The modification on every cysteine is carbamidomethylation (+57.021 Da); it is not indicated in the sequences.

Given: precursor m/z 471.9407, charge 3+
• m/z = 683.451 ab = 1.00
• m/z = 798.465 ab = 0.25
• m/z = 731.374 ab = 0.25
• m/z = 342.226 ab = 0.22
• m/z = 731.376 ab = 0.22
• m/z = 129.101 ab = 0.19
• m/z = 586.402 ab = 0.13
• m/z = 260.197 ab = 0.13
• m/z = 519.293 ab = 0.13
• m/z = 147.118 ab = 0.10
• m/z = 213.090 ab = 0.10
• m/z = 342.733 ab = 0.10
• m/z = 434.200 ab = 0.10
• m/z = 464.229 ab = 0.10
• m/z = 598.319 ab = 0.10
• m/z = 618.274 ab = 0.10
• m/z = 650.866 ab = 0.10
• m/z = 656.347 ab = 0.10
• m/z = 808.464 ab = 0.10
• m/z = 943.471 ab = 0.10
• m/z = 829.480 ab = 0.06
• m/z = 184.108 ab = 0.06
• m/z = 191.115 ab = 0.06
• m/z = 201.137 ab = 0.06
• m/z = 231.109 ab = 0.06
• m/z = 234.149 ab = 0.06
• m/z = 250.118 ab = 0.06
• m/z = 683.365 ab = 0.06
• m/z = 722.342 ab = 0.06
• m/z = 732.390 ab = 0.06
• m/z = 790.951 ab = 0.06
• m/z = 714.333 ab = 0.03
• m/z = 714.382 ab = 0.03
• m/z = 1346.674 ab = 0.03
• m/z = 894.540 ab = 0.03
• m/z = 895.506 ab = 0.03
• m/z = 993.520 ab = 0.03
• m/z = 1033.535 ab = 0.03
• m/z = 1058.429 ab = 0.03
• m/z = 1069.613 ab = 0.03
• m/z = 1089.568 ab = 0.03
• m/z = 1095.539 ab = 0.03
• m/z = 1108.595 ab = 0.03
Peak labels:
683.451	y6+
798.465	y7+
731.374	b6+
342.226	y6++
129.101	y1-H2O+
260.197	y2+
519.293	b4+
650.866	y11++
First choice: LKNYPDPNIVLK, probability 0.99
Modified residues: none
Elemental formula: C66H108N16O18
Precursor mass error: -1.8 ppm
Matched intensity: 49%
Measured neutral mass: 1412.800 Da
Stretches of unproven order: K2-Y4, P7-V10, L11-K12

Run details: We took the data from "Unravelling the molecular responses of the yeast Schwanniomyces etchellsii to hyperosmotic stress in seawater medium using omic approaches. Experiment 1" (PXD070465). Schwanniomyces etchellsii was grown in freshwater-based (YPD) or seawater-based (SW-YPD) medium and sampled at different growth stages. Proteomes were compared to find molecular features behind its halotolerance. The sample: organism: Schwanniomyces etchellsii; strain: CECT 11406; material: yeast cells. The proteins had been digested by trypsin. Instrument = TripleTOF 6600+.